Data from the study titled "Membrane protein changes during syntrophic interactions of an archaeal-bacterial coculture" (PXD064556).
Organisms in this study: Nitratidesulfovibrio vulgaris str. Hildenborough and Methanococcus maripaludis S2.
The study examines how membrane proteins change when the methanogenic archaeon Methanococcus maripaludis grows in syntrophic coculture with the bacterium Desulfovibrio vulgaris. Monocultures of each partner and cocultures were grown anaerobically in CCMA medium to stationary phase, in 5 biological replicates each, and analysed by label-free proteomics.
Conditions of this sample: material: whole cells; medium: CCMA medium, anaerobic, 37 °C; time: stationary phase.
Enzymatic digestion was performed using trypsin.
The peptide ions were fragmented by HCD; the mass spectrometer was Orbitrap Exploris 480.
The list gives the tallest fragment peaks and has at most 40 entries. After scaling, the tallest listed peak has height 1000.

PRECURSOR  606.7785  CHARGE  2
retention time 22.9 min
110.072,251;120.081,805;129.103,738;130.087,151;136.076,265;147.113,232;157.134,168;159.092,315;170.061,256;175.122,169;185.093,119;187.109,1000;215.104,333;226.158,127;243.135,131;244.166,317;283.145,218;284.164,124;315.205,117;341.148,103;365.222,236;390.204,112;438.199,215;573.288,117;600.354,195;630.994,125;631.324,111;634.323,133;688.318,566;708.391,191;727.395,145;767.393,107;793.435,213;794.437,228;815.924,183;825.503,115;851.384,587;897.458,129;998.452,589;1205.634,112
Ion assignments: 187.109 a2, 120.081 imm F, 129.103 y1-18, 998.452 y8, 851.384 y7, 688.318 y6, 215.104 b2, 244.166 y2, 136.076 imm Y, 147.113 y1, 130.087 y1-17, 226.158 y2-18, 315.205 y3, 573.288 y5
Proposed peptides:
#1 DVFYDEQ[+0.9840]APK 0.95
Mods: deamidation on Q7 | Calculated monoisotopic mass: 1211.5346 Da | Share of listed intensity explained: 57% | Cleavages seen: 7 of 9 | Protein: OmpA family protein (DVU_1422, Q72C62) | Residues: 230-239 | Order not shown by the fragments: D1-V2, E6-Q7